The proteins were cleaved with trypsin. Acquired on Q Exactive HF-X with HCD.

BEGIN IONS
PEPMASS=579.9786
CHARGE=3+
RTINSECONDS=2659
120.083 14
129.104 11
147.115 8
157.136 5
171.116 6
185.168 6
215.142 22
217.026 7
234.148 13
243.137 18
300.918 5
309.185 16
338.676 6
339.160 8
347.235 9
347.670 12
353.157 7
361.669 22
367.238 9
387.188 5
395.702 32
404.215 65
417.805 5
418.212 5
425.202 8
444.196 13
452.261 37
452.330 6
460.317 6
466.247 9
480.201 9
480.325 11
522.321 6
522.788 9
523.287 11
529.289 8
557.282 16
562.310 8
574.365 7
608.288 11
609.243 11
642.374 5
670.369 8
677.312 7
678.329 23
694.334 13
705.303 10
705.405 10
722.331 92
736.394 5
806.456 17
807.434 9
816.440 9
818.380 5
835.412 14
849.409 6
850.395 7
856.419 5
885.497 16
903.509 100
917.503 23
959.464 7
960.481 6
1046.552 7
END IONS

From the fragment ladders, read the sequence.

Converting the precursor at m/z 579.9786 (3+) to neutral mass gives 1736.914 Da.

Stepping through the y ions from the C-terminus, beginning from water plus a proton (19.018):
y1 147.115: +128.097 = K
y2 234.148: +87.033 = S
y3 347.235: +113.087 = L/I
y4 460.317: +113.082 = L/I
y5 574.365: +114.048 = N
y6 705.405: +131.040 = M
y7 806.456: +101.051 = T
y8 903.509: +97.053 = P
From the final y ion to the full peptide (MH+): 834.41 = a stretch that the mass alone does not identify

Here is the b series, read from the N-terminus and starting from a proton (1.007):
b2 243.137: +242.130 = a gap that fits E + L/I, or K + N (order open)
b? 608.288: +365.151 = a stretch that the mass alone does not identify
b? 722.331: +114.043 = N
b? 835.412: +113.081 = L/I

From these steps alone: <gap 242.130><gap 365.151>NLPTMNLLSK. Any L could be I.

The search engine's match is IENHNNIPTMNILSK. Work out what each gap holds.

242.130 Da is IE, whose residues add up to 242.127.
365.151 Da is NHN, whose residues add up to 365.145.
The peptide's calculated mass is 1736.888 Da.

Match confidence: near certain
Fragment assignments:
- y1, 147.115
- y2, 234.148
- y3, 347.235
- y4, 460.317
- y5, 574.365
- y6, 705.405
- y7, 806.456
- y8, 903.509
- y8(2+), 452.261
- b2, 243.137
- b5, 608.288
- b6, 722.331
- b6(2+), 361.669
- b7, 835.412
- b7(2+), 418.212
- y1-H2O, 129.104
- y8-H2O, 885.497
- b6-NH3, 705.303
- b6-NH3(2+), 353.157
- b7-NH3, 818.380
- a2, 215.142
- a6, 694.334
- internal PTMN, 444.196
- internal NHNN, 480.201
- internal PTMNI, 557.282
- internal PTMNIL, 670.369